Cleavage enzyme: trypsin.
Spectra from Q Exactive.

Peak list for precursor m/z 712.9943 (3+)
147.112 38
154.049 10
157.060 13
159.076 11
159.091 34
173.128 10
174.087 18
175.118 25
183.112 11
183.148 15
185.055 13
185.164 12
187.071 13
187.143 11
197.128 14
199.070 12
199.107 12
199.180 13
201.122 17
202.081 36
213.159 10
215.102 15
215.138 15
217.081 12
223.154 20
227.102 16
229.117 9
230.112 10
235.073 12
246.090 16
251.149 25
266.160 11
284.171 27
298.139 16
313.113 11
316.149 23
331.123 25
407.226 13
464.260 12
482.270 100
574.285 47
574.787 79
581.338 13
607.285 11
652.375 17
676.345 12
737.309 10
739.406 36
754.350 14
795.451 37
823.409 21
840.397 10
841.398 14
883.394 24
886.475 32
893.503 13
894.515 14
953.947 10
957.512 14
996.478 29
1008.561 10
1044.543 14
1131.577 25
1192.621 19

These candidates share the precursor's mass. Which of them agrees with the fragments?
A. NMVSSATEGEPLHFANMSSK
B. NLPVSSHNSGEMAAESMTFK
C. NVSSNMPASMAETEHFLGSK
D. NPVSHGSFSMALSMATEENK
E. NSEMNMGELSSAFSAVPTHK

Answer: E

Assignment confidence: near certain, 99%
Ion assignments:
- y1, 147.11
- a2, 174.09
- b2-NH3, 185.06
- b2, 202.08
- y2-H2O, 266.16
- y2, 284.17
- b3-H2O, 313.11
- b3, 331.12
- y4-H2O, 464.26
- y4, 482.27
- y5, 581.34
- y6, 652.38
- y7, 739.41
- y8, 886.48
- y9, 957.51
- y10, 1044.54
- y11, 1131.58